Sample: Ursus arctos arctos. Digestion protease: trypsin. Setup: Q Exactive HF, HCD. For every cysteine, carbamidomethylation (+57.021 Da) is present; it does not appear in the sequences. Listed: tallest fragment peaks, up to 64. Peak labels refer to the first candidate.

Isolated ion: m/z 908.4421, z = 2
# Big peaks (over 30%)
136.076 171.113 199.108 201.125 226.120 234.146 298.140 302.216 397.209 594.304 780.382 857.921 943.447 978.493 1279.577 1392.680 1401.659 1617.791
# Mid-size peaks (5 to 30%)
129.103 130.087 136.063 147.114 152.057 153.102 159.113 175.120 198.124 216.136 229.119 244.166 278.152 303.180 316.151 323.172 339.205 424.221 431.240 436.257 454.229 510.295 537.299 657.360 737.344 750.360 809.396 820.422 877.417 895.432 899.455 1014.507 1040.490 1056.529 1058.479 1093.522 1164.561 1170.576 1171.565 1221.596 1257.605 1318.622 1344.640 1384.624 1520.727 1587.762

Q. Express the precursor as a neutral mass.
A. Neutral mass: 1814.870 Da; formula: (m/z − 1.00728) × 2.

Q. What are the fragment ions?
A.
* 129.10 = y(1)-H2O
* 130.09 = y(1)-NH3
* 136.08 = immonium Y
* 147.11 = y(1)
* 171.11 = a(2)
* 198.12 = PQ-CO internal
* 199.11 = b(2)
* 201.13 = LD-CO internal
* 216.14 = y(2)-H2O
* 226.12 = PQ internal
* 229.12 = LD internal
* 234.15 = y(2)
* 278.15 = b(3)-H2O
* 323.17 = PPQ internal
* 339.21 = PQL internal
* 397.21 = y(3)
* 424.22 = b(4)
* 436.26 = PPQL internal
* 454.23 = PQLD internal
* 510.30 = y(4)
* 537.30 = b(5)
* 657.36 = y(5)
* 809.40 = y(14)(2+)
* 820.42 = y(6)
* 857.92 = y(15)(2+)
* 877.42 = b(9)-H2O
* 895.43 = b(9)
* 899.46 = prec-H2O(2+)
* 978.49 = y(8)
* 1093.52 = y(9)
* 1164.56 = y(10)
* 1279.58 = y(11)
* 1392.68 = y(12)
* 1401.66 = b(13)-H2O
* 1520.73 = y(13)
* 1617.79 = y(14)

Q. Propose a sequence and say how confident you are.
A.
  TPPQLDADGTYFLYSK - fairly high, 90%

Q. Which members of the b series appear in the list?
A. b2, b4, b5 and b9.

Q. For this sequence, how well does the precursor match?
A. A theoretical m/z of 908.4436 puts the error at -1.7 ppm.

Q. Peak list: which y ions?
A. y1, y2, y3, y4, y5, y6, y8, y9, y10, y11, y12, y13, y14 and y15.

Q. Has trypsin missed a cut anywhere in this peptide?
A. None present.